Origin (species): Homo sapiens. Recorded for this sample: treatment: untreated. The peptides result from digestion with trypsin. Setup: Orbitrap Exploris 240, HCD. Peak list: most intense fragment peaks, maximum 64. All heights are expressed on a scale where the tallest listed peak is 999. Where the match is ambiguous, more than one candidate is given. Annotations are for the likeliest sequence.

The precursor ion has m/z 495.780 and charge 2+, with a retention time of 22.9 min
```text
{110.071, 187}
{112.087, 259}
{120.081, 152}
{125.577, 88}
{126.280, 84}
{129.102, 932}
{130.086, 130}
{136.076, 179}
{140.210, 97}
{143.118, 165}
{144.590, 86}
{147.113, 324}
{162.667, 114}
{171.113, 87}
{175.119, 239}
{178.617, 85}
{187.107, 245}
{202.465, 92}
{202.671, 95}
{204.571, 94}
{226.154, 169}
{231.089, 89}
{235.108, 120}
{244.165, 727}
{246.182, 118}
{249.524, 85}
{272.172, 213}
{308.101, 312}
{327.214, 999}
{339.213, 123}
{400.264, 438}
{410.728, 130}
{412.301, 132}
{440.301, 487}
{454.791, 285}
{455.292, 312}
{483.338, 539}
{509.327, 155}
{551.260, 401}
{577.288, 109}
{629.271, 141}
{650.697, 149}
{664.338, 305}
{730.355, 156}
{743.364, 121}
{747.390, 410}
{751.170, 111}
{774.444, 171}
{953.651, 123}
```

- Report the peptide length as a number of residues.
  Number of residues: 8.

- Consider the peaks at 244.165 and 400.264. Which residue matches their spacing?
  Observed 156.099, residue mass 156.101, matched to arginine (R).

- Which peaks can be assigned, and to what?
  - y_1 +K, 147.113
- y_2 +P, 244.165
- y_3 +R, 400.264
- y_4 +C(+47.98), 551.260
- y_5 +L, 664.338
- y_6 2+ +R, 410.728
- b_2 +GL, 171.113
- b_3 +R, 327.214
- b_4 +L, 440.301
- b_6 +C(+47.98)R, 747.390
- y_1-H2O, 129.102
- y_1-NH3, 130.086
- y_2-H2O, 226.154
- b_6-NH3, 730.355
- a_2, 143.118
- a_4, 412.301
- internal C(+47.98)R, 308.101
- internal RLC(+47.98)R, 577.288
- R-NH3 immonium, 112.087

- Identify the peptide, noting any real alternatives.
  - GLRLC(+47.98)RPK	90%

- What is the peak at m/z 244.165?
  That's y_2 at m/z 244.165, in other words the last 2 residues (PK), charge 1+.